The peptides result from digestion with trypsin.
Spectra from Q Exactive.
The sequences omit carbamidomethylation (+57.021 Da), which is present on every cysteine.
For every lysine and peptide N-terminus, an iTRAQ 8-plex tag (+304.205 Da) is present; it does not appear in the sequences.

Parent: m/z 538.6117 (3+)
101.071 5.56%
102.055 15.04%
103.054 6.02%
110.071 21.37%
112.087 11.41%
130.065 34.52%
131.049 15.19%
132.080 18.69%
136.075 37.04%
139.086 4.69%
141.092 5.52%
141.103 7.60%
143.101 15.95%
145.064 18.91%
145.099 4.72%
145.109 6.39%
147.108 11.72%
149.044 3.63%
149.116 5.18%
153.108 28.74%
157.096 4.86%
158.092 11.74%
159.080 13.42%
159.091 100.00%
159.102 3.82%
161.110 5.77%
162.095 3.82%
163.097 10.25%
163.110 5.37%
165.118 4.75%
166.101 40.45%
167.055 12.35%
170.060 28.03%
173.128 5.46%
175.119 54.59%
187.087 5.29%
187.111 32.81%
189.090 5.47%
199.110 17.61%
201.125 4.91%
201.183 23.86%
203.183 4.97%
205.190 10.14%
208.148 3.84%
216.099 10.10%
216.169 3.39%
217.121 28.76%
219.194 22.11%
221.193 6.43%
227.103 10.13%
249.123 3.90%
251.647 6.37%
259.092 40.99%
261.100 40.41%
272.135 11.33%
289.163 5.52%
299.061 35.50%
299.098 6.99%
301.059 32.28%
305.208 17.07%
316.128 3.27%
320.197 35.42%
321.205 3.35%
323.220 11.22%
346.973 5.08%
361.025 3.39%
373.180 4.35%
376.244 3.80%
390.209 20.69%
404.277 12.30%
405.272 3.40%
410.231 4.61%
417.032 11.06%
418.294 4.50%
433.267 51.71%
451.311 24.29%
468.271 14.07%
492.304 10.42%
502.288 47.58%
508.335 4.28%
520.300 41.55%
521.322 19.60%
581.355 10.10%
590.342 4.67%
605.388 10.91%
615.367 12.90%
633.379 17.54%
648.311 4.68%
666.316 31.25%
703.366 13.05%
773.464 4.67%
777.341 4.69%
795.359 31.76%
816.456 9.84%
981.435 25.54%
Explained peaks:
- 175.119: y1
- 289.163: y2
- 390.209: y3
- 666.316: y5
- 795.359: y6
- 981.435: y7
- 433.267: b1
- 520.300: b2
- 633.379: b3
- 158.092: y1-17
- 272.135: y2-17
- 373.180: y3-17
- 648.311: y5-18
- 777.341: y6-18
- 502.288: b2-18
- 615.367: b3-18
- 405.272: a1
- 492.304: a2
- 605.388: a3
- 101.071: imm Q
- 102.055: imm E
- 112.087: imm R-17
- 159.091: imm W
Proposed sequence: QSIWEEFTNR (0.99)
Formula: C65[13C]7H108N19[15N]O22
Backbone bonds with an ion: 8 of 9
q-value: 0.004
Protein: Very long-chain fatty acid transport protein (FATP4, A0A6N0C0H8)
Protein's organism: Ctenopharyngodon idella
Measured neutral mass: 1612.813 Da
Order taken from the database: E6-F7